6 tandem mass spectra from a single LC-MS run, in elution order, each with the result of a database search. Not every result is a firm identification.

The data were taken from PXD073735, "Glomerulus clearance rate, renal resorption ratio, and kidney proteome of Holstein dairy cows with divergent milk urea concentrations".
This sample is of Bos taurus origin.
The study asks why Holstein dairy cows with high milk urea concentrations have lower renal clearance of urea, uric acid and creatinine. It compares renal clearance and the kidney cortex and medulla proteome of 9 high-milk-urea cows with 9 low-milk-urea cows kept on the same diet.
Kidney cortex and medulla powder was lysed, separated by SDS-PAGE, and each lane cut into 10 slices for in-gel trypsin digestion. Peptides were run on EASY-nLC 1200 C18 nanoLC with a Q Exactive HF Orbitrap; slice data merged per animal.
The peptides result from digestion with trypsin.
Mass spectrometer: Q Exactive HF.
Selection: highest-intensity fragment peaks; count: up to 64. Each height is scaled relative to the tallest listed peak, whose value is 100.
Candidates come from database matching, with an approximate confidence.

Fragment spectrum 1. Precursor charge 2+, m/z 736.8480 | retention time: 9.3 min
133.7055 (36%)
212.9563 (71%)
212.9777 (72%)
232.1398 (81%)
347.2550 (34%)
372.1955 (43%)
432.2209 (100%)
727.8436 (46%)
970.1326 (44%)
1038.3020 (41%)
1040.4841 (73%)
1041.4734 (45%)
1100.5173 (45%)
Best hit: AGSRPQSPSGDAEGR selected as M+1
Confidence: uncertain, 60%
Other possibilities: none in contention
Explained peaks:
- 232.1398: y2
- 372.1955: b4
- 432.2209: y4
- 727.8436: p-NH3 2+
- 1040.4841: b11
- 1100.5173: y11

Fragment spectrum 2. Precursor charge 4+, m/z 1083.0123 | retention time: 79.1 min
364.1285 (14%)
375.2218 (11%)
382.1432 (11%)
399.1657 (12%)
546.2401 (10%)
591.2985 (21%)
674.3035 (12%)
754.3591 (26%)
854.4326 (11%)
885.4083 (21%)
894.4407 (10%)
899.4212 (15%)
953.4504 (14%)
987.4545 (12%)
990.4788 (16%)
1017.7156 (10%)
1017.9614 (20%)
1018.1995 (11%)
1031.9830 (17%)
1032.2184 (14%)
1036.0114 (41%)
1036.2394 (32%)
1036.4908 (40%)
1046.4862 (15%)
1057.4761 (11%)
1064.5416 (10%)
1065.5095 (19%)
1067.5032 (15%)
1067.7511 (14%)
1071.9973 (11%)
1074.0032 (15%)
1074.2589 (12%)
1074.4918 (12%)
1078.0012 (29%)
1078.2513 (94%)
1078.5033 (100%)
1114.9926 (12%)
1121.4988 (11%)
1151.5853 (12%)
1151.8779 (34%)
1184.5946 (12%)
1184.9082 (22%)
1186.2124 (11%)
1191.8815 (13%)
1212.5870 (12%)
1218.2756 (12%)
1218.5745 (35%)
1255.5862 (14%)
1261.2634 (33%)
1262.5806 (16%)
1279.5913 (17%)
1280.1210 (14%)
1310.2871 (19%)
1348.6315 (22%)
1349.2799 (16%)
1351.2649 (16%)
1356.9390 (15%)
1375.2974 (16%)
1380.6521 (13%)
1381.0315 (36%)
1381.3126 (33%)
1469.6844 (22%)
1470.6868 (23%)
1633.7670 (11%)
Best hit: WPDFQTVVIRPQEQDMKDDLDHYTNTYHVYSEDLK selected as M+3
Confidence: favoured, 80%
Other possibilities: none in contention
Explained peaks:
- 375.2218: y3
- 399.1657: b3
- 546.2401: b4
- 591.2985: y5
- 674.3035: b5
- 754.3591: y6
- 854.4326: b14-NH3 2+
- 885.4083: y14 2+
- 990.4788: y8
- 1078.0012: p-NH3 4+
- 1078.2513: p-NH3 4+ isotope
- 1078.5033: p-NH3 4+ 2nd isotope
- 1212.5870: b20-H2O 2+
- 1380.6521: y34 3+
- 1469.6844: y12
- 1470.6868: b24-H2O 2+

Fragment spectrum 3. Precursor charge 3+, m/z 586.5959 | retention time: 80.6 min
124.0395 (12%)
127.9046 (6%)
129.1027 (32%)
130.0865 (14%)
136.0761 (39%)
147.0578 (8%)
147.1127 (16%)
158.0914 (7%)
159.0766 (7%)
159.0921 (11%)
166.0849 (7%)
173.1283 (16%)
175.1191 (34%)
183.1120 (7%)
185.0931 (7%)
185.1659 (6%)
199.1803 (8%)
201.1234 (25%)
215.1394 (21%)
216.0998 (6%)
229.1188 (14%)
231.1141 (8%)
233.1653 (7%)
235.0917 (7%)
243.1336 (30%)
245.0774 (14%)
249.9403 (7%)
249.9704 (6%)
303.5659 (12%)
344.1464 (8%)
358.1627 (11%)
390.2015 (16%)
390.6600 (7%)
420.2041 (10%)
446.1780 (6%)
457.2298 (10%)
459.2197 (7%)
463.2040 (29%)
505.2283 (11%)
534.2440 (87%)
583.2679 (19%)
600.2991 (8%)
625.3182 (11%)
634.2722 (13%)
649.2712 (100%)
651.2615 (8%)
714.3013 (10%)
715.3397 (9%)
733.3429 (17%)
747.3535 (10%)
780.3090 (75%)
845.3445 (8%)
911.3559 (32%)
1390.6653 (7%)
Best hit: IEFLDEVMMDAC[+71.0371]NR selected as M+1
Confidence: secure, 99%
Other possibilities: none in contention
Residues whose order the peaks leave open: I1-E2, L4-E6, C12-N13
Explained peaks:
- 158.0914: y1-NH3
- 175.1191: y1
- 201.1234: internal-LD-CO
- 215.1394: a2
- 229.1188: internal-LD
- 231.1141: internal-VM
- 243.1336: b2
- 245.0774: internal-DE
- 344.1464: internal-DEV
- 358.1627: internal-LDE
- 390.2015: b3
- 390.6600: y6 2+
- 446.1780: y3-NH3
- 457.2298: internal-LDEV
- 463.2040: y3
- 505.2283: internal-EFLD
- 534.2440: y4
- 600.2991: b5-H2O
- 649.2712: y5
- 747.3535: b6
- 780.3090: y6
- 911.3559: y7

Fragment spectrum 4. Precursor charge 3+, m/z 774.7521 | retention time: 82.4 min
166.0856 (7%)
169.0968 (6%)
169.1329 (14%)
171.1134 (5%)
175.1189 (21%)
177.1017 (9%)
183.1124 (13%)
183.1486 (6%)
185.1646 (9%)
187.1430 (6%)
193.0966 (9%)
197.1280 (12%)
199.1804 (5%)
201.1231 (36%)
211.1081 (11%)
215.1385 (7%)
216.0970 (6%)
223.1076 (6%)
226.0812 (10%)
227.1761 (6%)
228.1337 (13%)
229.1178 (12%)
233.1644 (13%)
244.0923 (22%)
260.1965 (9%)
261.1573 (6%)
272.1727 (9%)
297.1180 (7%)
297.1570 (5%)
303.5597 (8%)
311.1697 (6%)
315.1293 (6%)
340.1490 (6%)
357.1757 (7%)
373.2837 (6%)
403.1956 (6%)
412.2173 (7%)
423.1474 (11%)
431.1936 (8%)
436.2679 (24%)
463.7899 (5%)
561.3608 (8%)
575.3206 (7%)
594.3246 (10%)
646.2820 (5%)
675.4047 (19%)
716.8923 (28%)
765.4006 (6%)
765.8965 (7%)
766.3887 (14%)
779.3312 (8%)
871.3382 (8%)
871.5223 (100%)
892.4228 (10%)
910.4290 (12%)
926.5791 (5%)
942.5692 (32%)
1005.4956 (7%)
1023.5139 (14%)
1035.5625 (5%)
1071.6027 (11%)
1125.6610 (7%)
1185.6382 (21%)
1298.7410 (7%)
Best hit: EVGYSGFGLLLNEAPVNTSLIK selected as M+1
Confidence: secure, 99%
Other possibilities: none in contention
Residues whose order the peaks leave open: E1-V2, G3-L9, P15-V16, T18-S19, I21-K22
Explained peaks:
- 169.0968: internal-AP
- 169.1329: internal-PV-CO
- 171.1134: internal-GL
- 187.1430: y3 2+
- 197.1280: internal-PV
- 199.1804: internal-LL-CO
- 201.1231: a2
- 211.1081: b2-H2O
- 216.0970: internal-NT
- 226.0812: internal-NE-H2O
- 227.1761: internal-LL
- 228.1337: internal-LN
- 229.1178: b2
- 244.0923: internal-NE
- 260.1965: y2
- 297.1180: internal-NEA-H2O
- 311.1697: internal-PVN
- 315.1293: internal-NEA
- 357.1757: internal-LNE
- 373.2837: y3
- 412.2173: internal-PVNT
- 431.1936: b4-H2O
- 436.2679: y8 2+
- 561.3608: y5
- 675.4047: y6
- 779.3312: b8-H2O
- 871.5223: y8
- 892.4228: b9-H2O
- 910.4290: b9
- 942.5692: y9
- 1005.4956: b10-H2O
- 1023.5139: b10
- 1071.6027: y10
- 1185.6382: y11
- 1298.7410: y12

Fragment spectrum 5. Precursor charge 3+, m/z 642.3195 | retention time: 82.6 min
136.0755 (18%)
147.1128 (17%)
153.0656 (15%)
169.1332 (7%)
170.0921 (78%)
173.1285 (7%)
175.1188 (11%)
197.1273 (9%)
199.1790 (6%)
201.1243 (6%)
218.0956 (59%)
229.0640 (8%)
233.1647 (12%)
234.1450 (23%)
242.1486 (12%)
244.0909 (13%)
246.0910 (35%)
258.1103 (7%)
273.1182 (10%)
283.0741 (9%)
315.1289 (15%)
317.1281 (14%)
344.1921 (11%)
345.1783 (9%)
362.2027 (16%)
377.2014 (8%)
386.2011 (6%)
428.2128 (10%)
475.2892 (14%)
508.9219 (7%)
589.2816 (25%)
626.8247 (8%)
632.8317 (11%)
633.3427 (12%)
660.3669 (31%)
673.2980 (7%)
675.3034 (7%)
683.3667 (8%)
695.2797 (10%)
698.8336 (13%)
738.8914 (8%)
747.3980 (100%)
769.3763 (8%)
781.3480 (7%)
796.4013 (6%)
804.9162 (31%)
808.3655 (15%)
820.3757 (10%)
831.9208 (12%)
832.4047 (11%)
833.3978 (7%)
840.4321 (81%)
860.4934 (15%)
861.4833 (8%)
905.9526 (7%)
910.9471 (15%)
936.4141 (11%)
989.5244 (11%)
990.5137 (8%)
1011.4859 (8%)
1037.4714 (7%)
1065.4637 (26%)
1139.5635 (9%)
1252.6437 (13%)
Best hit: none found

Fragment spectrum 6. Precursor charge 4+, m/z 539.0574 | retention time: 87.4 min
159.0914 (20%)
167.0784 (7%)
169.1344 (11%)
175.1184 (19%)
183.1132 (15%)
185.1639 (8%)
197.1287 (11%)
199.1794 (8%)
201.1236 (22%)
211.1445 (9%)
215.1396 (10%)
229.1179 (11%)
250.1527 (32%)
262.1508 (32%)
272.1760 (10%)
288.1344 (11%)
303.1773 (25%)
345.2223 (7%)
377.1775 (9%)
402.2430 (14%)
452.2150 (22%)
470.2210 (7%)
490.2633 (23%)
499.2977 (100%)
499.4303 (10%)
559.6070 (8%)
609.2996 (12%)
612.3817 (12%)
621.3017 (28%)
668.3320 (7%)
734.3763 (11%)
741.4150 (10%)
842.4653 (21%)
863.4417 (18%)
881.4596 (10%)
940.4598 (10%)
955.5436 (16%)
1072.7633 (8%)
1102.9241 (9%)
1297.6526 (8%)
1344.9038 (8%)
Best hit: EVGTTPIVTWLLTEIPVGAR selected as M+1
Confidence: probable, 90%
Other possibilities: none in contention
Residues whose order the peaks leave open: E1-V2, G3-L12, G18-A19
Explained peaks:
- 159.0914: imm W
- 169.1344: internal-PV-CO
- 175.1184: y1
- 197.1287: internal-PV
- 201.1236: a2
- 211.1445: internal-PI
- 215.1396: internal-LT
- 229.1179: b2
- 250.1527: y5 2+
- 288.1344: internal-TW
- 303.1773: y3
- 402.2430: y4
- 470.2210: b5-H2O
- 499.2977: y5
- 612.3817: y6
- 741.4150: y7
- 842.4653: y8